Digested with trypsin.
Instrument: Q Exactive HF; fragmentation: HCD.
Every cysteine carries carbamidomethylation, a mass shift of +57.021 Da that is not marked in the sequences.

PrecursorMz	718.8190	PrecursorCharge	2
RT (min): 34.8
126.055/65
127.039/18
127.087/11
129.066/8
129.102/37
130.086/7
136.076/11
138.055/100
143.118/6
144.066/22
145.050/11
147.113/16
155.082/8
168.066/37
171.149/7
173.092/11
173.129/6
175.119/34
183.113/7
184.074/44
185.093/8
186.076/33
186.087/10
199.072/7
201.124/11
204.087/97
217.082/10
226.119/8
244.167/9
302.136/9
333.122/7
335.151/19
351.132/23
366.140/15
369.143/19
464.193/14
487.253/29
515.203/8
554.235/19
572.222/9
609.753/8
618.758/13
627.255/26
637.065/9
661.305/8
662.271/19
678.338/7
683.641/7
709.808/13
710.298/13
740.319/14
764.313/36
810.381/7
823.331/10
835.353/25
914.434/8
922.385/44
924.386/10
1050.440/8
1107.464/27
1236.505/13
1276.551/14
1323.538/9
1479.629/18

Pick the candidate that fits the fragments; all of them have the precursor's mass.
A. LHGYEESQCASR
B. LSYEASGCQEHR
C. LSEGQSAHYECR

Option C, LSEGQSAHYECR.

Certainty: confident
Fragment matches: 922.39 y7; 764.31 y5; 175.12 y1; 1107.46 y9; 627.26 y4; 835.35 y6; 335.15 y2; 554.24 y9^2; 662.27 y11^2; 464.19 y3; 709.81 precursor-H2O^2; 618.76 y10^2; 1236.51 y10; 710.30 precursor-NH3^2; 201.12 b2; 136.08 imm Y; 1323.54 y11; 609.75 y10-H2O^2; 1050.44 y8; 183.11 b2-H2O; 810.38 b8; 173.13 a2